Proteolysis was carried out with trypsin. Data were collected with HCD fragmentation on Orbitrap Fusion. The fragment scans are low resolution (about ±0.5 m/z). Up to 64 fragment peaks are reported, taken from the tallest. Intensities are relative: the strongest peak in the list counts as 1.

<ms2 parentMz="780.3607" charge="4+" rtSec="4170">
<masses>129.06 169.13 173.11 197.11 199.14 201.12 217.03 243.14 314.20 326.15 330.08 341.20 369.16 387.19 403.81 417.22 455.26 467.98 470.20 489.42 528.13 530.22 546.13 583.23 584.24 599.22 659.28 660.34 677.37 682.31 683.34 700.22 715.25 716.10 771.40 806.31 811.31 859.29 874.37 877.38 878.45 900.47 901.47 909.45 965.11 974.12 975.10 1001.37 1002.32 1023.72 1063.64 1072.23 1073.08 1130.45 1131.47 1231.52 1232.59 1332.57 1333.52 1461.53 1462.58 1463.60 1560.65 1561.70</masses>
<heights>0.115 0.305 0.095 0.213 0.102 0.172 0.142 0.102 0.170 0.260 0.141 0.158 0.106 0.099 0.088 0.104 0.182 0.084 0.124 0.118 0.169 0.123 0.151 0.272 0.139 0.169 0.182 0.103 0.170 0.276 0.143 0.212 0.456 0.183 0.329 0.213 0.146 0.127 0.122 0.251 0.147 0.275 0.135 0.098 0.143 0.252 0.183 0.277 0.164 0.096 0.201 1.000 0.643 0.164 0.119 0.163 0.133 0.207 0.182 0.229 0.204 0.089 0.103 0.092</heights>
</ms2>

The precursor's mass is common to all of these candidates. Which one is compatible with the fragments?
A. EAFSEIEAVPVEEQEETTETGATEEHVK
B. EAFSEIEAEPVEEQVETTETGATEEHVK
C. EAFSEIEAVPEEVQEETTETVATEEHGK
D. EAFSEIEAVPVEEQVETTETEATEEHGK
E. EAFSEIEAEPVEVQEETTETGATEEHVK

Option: D; peptide: EAFSEIEAVPVEEQVETTETEATEEHGK. Ion types: b and y; matched: 14 for A, 6 for B, 16 for C, 23 for D and 7 for E.

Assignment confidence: near certain, 99%
Fragment ions: [(129.06, "y1-H2O"), (173.11, "a2"), (201.12, "b2"), (330.08, "b3-H2O"), (341.20, "y3"), (417.22, "b4-H2O"), (470.20, "y4"), (546.13, "b5-H2O"), (599.22, "y5"), (659.28, "b6-H2O"), (660.34, "b6-H2O iso1"), (677.37, "b6"), (682.31, "y6-H2O"), (683.34, "y6-H2O iso1"), (700.22, "y6"), (715.25, "y19+++"), (771.40, "y7"), (806.31, "b7"), (859.29, "b8-H2O"), (877.38, "b8"), (878.45, "b8 iso1"), (900.47, "y8"), (901.47, "y8 iso1"), (909.45, "y16++"), (974.12, "y17++"), (1001.37, "y9"), (1002.32, "y9 iso1"), (1023.72, "y18++"), (1072.23, "y19++"), (1130.45, "y10"), (1131.47, "y10 iso1"), (1231.52, "y11"), (1232.59, "y11 iso1"), (1332.57, "y12"), (1333.52, "y12 iso1"), (1461.53, "y13"), (1462.58, "y13 iso1"), (1560.65, "y14"), (1561.70, "y14 iso1")]